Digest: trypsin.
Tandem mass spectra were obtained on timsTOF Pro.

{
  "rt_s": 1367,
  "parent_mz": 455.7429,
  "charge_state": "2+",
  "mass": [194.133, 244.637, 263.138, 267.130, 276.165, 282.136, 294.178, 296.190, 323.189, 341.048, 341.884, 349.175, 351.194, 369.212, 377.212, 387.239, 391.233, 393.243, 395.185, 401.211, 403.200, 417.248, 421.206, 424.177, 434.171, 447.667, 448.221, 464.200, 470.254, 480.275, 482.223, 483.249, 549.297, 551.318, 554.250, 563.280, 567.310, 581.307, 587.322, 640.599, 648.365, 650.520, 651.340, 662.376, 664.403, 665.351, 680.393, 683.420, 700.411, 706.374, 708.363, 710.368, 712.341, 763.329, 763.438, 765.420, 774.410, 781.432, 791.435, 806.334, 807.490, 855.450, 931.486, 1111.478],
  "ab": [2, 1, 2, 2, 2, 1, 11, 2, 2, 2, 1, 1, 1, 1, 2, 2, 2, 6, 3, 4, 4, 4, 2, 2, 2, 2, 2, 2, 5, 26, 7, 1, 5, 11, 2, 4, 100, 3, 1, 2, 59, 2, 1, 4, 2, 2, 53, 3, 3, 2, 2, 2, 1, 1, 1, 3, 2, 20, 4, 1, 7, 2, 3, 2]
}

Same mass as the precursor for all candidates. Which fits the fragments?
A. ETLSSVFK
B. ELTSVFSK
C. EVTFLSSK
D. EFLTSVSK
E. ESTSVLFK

Candidate A: ETLSSVFK. The b and y ions that match come to 7 for A, 4 for B, 2 for C, 2 for D and 3 for E.

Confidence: 99%
Peak annotations:
276.165: y2-H2O
294.178: y2
391.233: y7++
393.243: y3
421.206: int(SSVF)
480.275: y4
549.297: y5-H2O
567.310: y5
662.376: y6-H2O
680.393: y6
763.438: y7-H2O
781.432: y7